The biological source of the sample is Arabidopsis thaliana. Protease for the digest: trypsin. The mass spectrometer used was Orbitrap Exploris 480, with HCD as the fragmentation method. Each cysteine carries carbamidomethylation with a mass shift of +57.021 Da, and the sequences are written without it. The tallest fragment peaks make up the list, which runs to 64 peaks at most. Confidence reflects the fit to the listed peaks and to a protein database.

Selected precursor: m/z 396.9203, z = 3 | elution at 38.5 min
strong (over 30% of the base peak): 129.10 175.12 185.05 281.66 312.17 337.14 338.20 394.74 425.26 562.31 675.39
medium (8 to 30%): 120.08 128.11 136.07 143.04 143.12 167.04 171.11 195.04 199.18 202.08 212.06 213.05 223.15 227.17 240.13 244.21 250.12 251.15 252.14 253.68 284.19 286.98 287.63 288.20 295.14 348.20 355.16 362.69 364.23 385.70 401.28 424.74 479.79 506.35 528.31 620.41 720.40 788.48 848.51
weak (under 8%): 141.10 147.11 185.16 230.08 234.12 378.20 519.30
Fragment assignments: 175.12: y1 +R | 288.20: y2 +I | 401.28: y3 +I | 720.40: y6 +DGF | 848.51: y7 +K | 424.74: y7^2+ | 788.48: b7 | 394.74: b7^2+ | 120.08: imm(F)
Top candidate: KLVKDGFIIR (confident)
Modified residues: none; Elemental formula: C56H97N15O13; Monoisotopic mass: 1187.7390 Da; Error: +0.0 ppm; Matched intensity: 18%; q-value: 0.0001; Precursor neutral mass: 1187.739 Da